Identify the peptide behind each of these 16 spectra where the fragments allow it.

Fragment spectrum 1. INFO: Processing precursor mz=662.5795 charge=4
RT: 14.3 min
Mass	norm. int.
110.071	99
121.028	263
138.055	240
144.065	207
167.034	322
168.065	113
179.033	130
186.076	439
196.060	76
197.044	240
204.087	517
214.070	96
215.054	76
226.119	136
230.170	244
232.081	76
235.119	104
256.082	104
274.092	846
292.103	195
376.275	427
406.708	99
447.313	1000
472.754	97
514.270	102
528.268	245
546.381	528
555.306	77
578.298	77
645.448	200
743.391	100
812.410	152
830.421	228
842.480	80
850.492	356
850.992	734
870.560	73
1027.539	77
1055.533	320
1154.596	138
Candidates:
1. [TMT6plex]-THSTSSPQVVAK[TMT6plex], carrying O-linked sugar of composition HexNAc1Hex1NeuAc2 (+947.323 Da) at an undetermined site	very likely
Fragment assignments: imm. H at 110.071; HexNAc fragment at 138.055; HexNAc fragment at 144.065; HexNAc-2H2O at 168.065; HexNAc-H2O at 186.076; HexNAc at 204.087; int(PQ) at 226.119; intact tag at 230.170; NeuAc-H2O at 274.092; NeuAc at 292.103; y1 at 376.275; b6-18^2 at 406.708; y2 at 447.313; b8^2 at 528.268; y3 at 546.381; b3 at 555.306; y4 at 645.448; b5 at 743.391; b6-18 at 812.410; b6 at 830.421; Y0^2 at 850.492; y6 at 870.560; a8 at 1027.539; b8 at 1055.533; b9 at 1154.596

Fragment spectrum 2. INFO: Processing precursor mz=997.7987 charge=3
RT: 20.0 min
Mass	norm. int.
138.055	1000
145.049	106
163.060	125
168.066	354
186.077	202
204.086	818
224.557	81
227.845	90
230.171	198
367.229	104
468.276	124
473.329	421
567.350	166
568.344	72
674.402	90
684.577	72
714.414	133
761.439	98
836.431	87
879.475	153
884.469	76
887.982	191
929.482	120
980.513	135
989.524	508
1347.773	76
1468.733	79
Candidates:
1. [TMT6plex]-HTVFWN[Glycan:HexNAc2Hex5]SSNPK[TMT6plex]	very likely
Fragment assignments: HexNAc fragment at 138.055; HexNAc-2H2O at 168.066; HexNAc-H2O at 186.077; HexNAc at 204.086; intact tag at 230.171; b1 at 367.229; b2 at 468.276; y2 at 473.329; b3 at 567.350; y4 at 674.402; b4 at 714.414; y5 at 761.439; Y0^2 at 887.982; Y1^2 at 989.524

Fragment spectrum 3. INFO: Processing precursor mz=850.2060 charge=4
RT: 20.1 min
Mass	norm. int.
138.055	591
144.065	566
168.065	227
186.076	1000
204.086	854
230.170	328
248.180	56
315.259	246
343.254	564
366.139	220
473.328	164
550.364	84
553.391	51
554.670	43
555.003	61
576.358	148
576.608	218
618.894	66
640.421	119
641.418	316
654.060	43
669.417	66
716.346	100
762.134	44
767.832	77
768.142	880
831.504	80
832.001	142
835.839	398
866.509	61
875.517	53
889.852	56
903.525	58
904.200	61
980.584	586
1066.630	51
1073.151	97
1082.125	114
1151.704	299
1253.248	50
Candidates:
1. [TMT6plex]-IPLSPEVTHTK[TMT6plex]PAPK[TMT6plex] with O-linked sugar of composition HexNAc3Hex3 (+1095.397 Da); the site is not settled	very likely
Fragment assignments: HexNAc fragment at 138.055; HexNAc fragment at 144.065; HexNAc-2H2O at 168.065; HexNAc-H2O at 186.076; HexNAc at 204.086; intact tag at 230.170; a1 at 315.259; b1 at 343.254; HexHexNAc at 366.139; y2 at 473.328; y6^2 at 550.364; b3 at 553.391; b11^3 at 554.670; y11^3 at 555.003; Y0^4 at 576.358; Y0^4 iso1 at 576.608; y7^2 at 618.894; b4 at 640.421; y4 at 641.418; y14^3 at 654.060; y8^2 at 669.417; Y0^3 at 768.142; b11^2 at 831.504; y11^2 at 832.001; Y1^3 at 835.839; b6 at 866.509; y12^2 at 875.517; y14^2 at 980.584; b8 at 1066.630; Y0^2 at 1151.704; Y1^2 at 1253.248

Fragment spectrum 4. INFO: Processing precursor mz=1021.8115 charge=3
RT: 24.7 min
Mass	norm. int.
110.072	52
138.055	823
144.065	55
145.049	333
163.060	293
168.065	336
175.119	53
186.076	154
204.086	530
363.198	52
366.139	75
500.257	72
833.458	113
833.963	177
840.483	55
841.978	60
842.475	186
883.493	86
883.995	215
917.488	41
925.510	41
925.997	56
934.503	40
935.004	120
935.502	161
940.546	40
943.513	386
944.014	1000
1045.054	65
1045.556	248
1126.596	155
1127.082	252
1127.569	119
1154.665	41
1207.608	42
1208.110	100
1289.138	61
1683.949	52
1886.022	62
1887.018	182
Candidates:
1. [TMT6plex]-GN[Glycan:HexNAc2Hex6]ETIVNLIHSTR isolated at M+2	very likely
Fragment assignments: imm. H at 110.072; HexNAc fragment at 138.055; HexNAc fragment at 144.065; HexNAc-2H2O at 168.065; y1 at 175.119; HexNAc-H2O at 186.076; HexNAc at 204.086; y3 at 363.198; HexHexNAc at 366.139; y4 at 500.257; y7 at 840.483; Y0^2 at 841.978; Y0^2 iso1 at 842.475; Y1^2 at 943.513; Y1^2 iso1 at 944.014; Y2^2 at 1045.054; Y2^2 iso1 at 1045.556; Y1 at 1886.022; Y1 iso1 at 1887.018

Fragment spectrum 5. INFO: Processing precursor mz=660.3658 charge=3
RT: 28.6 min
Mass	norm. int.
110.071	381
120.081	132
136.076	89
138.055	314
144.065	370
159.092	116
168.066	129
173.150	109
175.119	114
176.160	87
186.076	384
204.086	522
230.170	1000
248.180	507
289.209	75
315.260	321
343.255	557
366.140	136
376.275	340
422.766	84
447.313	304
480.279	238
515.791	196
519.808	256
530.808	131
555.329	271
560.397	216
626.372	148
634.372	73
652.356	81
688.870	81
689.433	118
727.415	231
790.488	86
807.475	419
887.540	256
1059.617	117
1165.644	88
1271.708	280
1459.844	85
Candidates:
1. [TMT6plex]-LPDATPTELAK[TMT6plex] and O-linked sugar of composition HexNAc1Hex1 (+365.132 Da), position not fixed by the fragments	very likely
Fragment assignments: HexNAc fragment at 138.055; HexNAc fragment at 144.065; HexNAc-2H2O at 168.066; HexNAc-H2O at 186.076; HexNAc at 204.086; intact tag at 230.170; a1 at 315.260; b1 at 343.255; HexHexNAc at 366.140; y1 at 376.275; y2 at 447.313; b3 at 555.329; y3 at 560.397; b4 at 626.372; y4 at 689.433; b5 at 727.415; y5 at 790.488; Y0^2 at 807.475; y6 at 887.540; y8 at 1059.617; y10 at 1271.708

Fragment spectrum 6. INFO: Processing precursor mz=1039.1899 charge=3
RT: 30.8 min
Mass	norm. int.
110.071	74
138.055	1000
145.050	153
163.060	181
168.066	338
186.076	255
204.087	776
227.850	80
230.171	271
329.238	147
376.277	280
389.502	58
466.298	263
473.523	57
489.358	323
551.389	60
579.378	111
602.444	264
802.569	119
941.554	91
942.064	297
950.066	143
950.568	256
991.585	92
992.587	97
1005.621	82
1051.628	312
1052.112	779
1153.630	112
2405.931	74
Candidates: unassigned

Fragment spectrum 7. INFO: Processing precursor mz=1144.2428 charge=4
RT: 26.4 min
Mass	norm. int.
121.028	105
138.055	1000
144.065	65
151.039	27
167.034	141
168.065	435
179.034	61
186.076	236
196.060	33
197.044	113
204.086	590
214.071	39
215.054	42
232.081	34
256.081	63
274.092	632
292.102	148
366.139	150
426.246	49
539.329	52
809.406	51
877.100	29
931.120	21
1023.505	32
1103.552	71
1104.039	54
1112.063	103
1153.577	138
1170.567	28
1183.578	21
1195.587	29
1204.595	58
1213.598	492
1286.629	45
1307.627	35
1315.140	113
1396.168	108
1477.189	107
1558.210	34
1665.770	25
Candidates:
1. [TMT6plex]-TN[Glycan:HexNAc4Hex5Fuc1NeuAc2]ITQEHFSHMELPGPR	very likely
Fragment assignments: HexNAc fragment at 138.055; HexNAc fragment at 144.065; HexNAc-2H2O at 168.065; HexNAc-H2O at 186.076; HexNAc at 204.086; NeuAc-H2O at 274.092; NeuAc at 292.102; HexHexNAc at 366.139; y4 at 426.246; y5 at 539.329; Y1^3 at 809.406; Y2^3 at 877.100; Y3^3 at 931.120; y9 at 1023.505; Y0^2 at 1112.063; y10 at 1170.567; b8-17 at 1183.578; Y1^2 at 1213.598; Y1+Fuc^2 at 1286.629; y11 at 1307.627; Y2^2 at 1315.140; Y3^2 at 1396.168; Y4^2 at 1477.189; Y5^2 at 1558.210; y14 at 1665.770

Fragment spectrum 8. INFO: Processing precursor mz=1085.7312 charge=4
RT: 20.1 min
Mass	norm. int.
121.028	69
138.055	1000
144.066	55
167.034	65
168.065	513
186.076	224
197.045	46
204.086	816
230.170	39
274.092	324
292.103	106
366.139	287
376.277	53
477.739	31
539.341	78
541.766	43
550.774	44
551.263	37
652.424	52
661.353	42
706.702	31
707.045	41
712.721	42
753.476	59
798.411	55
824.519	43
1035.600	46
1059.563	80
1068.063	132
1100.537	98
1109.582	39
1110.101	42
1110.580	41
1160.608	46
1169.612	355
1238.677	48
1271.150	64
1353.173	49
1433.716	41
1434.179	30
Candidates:
1. [TMT6plex]-VTAC[Carbamidomethyl]HSSQPN[Glycan:HexNAc4Hex5NeuAc2]ATLYK[TMT6plex]	very likely
Fragment assignments: HexNAc fragment at 138.055; HexNAc fragment at 144.066; HexNAc-2H2O at 168.065; HexNAc-H2O at 186.076; HexNAc at 204.086; intact tag at 230.170; NeuAc-H2O at 274.092; NeuAc at 292.103; HexHexNAc at 366.139; y1 at 376.277; b7-18^2 at 477.739; y2 at 539.341; b8-18^2 at 541.766; b8^2 at 550.774; y3 at 652.424; b4 at 661.353; y4 at 753.476; b5 at 798.411; y5 at 824.519; y7 at 1035.600; Y0^2 at 1068.063; b8 at 1100.537; Y1^2 at 1169.612; Y2^2 at 1271.150

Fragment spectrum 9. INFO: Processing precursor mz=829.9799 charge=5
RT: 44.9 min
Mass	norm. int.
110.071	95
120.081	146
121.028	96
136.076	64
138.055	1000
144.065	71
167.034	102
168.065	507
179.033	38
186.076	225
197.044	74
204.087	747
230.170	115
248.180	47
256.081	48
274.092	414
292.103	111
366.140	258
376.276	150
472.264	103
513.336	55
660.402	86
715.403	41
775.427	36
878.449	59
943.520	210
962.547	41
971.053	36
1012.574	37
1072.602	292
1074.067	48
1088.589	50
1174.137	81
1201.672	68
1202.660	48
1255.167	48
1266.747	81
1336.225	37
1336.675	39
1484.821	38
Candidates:
1. [TMT6plex]-N[Glycan:HexNAc4Hex5NeuAc2]LSMPLLPADFHK[TMT6plex]	very likely
Fragment assignments: imm. H at 110.071; imm. F at 120.081; HexNAc fragment at 138.055; HexNAc fragment at 144.065; HexNAc-2H2O at 168.065; HexNAc-H2O at 186.076; HexNAc at 204.087; intact tag at 230.170; NeuAc-H2O at 274.092; NeuAc at 292.103; HexHexNAc at 366.140; y1 at 376.276; y6^2 at 472.264; y2 at 513.336; y3 at 660.402; Y1^3 at 715.403; y4 at 775.427; y6 at 943.520; Y0^2 at 971.053; Y1^2 at 1072.602; Y2^2 at 1174.137; Y3^2 at 1255.167; y9 at 1266.747; y11 at 1484.821

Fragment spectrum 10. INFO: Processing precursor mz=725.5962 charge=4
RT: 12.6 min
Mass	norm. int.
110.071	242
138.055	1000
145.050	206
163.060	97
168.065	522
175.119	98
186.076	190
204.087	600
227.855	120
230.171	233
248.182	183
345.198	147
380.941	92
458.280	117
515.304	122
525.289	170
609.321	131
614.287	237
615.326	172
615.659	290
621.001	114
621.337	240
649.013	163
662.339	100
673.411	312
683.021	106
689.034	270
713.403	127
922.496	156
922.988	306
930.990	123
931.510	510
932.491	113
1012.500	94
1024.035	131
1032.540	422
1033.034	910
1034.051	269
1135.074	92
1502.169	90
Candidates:
1. [TMT6plex]-DLGPTLANSTHHNVR, glycosylated (about 1038 Da of glycan, composition uncertain)	very likely
Fragment assignments: imm. H at 110.071; HexNAc fragment at 138.055; HexNAc-2H2O at 168.065; y1 at 175.119; HexNAc-H2O at 186.076; HexNAc at 204.087; intact tag at 230.171; b1 at 345.198; b2 at 458.280; b3 at 515.304; y4 at 525.289; Y0^3 at 621.001; Y0^3 iso1 at 621.337; y5 at 662.339; b5 at 713.403; Y0^2 at 930.990; Y1^2 at 1032.540; Y1^2 iso1 at 1033.034

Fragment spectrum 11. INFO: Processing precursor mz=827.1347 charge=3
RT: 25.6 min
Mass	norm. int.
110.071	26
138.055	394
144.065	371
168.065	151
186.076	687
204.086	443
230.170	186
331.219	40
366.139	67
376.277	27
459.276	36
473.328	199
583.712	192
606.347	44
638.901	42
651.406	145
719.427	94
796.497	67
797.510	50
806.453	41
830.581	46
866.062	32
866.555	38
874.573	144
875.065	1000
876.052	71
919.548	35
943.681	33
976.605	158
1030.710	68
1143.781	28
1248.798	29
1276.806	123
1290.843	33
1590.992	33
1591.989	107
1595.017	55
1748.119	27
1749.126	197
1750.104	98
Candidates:
1. [TMT6plex]-TQFISLK[TMT6plex]PK[TMT6plex], carrying O-linked sugar of composition HexNAc2Hex2 (+730.264 Da) at an undetermined site	very likely
Fragment assignments: HexNAc fragment at 138.055; HexNAc fragment at 144.065; HexNAc-2H2O at 168.065; HexNAc-H2O at 186.076; HexNAc at 204.086; intact tag at 230.170; b1 at 331.219; HexHexNAc at 366.139; y1 at 376.277; b2 at 459.276; y2 at 473.328; Y0^3 at 583.712; b3 at 606.347; b7^2 at 638.901; Y1^3 at 651.406; b4 at 719.427; b5 at 806.453; y3 at 830.581; Y0^2 at 875.065; b6 at 919.548; y4 at 943.681; Y1^2 at 976.605; y5 at 1030.710; y6 at 1143.781; b7 at 1276.806; y7 at 1290.843; Y0 at 1749.126

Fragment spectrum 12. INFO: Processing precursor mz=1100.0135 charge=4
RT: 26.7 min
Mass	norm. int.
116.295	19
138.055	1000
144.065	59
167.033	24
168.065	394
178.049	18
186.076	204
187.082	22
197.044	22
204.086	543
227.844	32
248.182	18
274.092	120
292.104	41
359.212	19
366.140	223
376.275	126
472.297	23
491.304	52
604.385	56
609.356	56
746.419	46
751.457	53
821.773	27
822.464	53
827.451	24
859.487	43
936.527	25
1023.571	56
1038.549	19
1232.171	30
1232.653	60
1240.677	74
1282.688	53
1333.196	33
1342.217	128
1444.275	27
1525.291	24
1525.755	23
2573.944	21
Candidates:
1. [TMT6plex]-ELHHLQEQNVSNAFLDK[TMT6plex] plus an N-glycan near 1915 Da; its composition is open, taking the precursor as the M+2 isotope peak	very likely
Fragment assignments: HexNAc fragment at 138.055; HexNAc fragment at 144.065; HexNAc-2H2O at 168.065; HexNAc-H2O at 186.076; HexNAc-H2O iso1 at 187.082; HexNAc at 204.086; b1 at 359.212; HexHexNAc at 366.140; y1 at 376.275; b2 at 472.297; y2 at 491.304; y3 at 604.385; b3 at 609.356; b4 at 746.419; y4 at 751.457; Y0^3 at 827.451; b5 at 859.487; y6 at 936.527; y7 at 1023.571; Y0^2 at 1240.677; Y1^2 at 1342.217

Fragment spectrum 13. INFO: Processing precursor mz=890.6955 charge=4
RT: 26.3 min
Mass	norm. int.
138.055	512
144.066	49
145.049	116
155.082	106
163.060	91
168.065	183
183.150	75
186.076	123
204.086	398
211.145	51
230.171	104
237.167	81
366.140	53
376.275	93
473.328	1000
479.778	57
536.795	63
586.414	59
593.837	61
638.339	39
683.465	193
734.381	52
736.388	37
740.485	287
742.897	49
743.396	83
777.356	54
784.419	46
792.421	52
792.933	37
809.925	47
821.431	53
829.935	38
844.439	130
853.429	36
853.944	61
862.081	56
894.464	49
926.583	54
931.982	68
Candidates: unassigned

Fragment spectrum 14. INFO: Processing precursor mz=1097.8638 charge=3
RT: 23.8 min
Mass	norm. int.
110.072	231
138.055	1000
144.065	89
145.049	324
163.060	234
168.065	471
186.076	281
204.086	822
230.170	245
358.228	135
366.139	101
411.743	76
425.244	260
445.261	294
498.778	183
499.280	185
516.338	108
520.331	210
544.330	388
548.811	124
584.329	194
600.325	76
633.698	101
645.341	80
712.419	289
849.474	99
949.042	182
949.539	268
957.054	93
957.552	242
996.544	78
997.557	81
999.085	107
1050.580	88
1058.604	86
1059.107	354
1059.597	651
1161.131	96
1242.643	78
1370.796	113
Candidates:
1. [TMT6plex]-QSVPAHFVALN[Glycan:HexNAc2Hex6]GSK[TMT6plex]	very likely
Fragment assignments: imm. H at 110.072; HexNAc fragment at 138.055; HexNAc fragment at 144.065; HexNAc-2H2O at 168.065; HexNAc-H2O at 186.076; HexNAc at 204.086; intact tag at 230.170; b1 at 358.228; HexHexNAc at 366.139; b6^2 at 425.244; b2 at 445.261; b7^2 at 498.778; b7^2 iso1 at 499.280; a3 at 516.338; y3 at 520.331; b3 at 544.330; b5 at 712.419; b6 at 849.474; Y0^2 at 957.054; b7 at 996.544; Y1^2 at 1058.604

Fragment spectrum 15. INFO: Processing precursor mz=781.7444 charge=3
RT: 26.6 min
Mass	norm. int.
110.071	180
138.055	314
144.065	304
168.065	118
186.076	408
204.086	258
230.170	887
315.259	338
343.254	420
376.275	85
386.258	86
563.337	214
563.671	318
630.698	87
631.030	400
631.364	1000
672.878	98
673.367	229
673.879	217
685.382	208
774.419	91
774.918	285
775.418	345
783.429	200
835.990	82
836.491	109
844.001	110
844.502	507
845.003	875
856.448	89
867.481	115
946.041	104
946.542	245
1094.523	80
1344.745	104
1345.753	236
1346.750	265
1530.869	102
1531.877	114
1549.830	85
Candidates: unknown

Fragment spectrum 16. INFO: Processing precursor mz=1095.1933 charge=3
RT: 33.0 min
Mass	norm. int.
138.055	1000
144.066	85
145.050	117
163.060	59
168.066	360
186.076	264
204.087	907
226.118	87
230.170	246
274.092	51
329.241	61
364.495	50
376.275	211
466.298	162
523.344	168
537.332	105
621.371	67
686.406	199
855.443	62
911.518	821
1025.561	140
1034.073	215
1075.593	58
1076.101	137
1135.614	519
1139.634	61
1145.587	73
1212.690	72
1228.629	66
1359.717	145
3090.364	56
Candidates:
1. [TMT6plex]-VHAGN[Glycan:HexNAc2Hex5]FSTIPQYFK[TMT6plex]	very likely
Fragment assignments: HexNAc fragment at 138.055; HexNAc fragment at 144.066; HexNAc-2H2O at 168.066; HexNAc-H2O at 186.076; HexNAc at 204.087; int(PQ) at 226.118; intact tag at 230.170; b1 at 329.241; y1 at 376.275; b2 at 466.298; y2 at 523.344; b3 at 537.332; y3 at 686.406; y5 at 911.518; Y0^2 at 1034.073; Y1^2 at 1135.614; y8 at 1212.690

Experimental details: Sample organism: Homo sapiens. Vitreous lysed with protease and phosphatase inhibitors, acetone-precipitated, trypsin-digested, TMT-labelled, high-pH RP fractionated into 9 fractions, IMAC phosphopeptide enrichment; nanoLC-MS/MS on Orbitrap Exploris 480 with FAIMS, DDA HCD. Sample details: material: vitreous humor. Digestion protease: trypsin. Mass spectrometer Orbitrap Exploris 480, fragmentation HCD.